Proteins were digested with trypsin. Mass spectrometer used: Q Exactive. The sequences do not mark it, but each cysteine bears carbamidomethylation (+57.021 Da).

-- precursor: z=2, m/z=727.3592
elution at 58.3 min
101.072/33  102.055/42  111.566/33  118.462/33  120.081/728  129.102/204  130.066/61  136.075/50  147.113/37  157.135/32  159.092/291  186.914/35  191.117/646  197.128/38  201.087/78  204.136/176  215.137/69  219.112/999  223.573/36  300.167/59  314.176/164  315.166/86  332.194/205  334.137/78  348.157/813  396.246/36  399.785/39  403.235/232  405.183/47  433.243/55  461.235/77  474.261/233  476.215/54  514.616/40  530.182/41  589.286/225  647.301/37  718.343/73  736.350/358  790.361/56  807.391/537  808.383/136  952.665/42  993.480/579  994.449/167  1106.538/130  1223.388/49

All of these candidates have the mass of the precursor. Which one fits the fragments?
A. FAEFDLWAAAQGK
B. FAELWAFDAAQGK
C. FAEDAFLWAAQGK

B; FAELWAFDAAQGK.

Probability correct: 99%
Fragment ions: 101.072 = immonium Q; 102.055 = immonium E; 120.081 = immonium F; 129.102 = y1-H2O; 147.113 = y1; 159.092 = immonium W; 191.117 = a2; 201.087 = internal-AE; 204.136 = y2; 219.112 = b2; 300.167 = internal-LW; 315.166 = y3-NH3; 332.194 = y3; 334.137 = internal-AFD; 348.157 = b3; 403.235 = y4; 433.243 = a4; 461.235 = b4; 474.261 = y5; 589.286 = y6; 718.343 = b6; 736.350 = y7; 790.361 = y8-NH3; 807.391 = y8; 993.480 = y9; 1106.538 = y10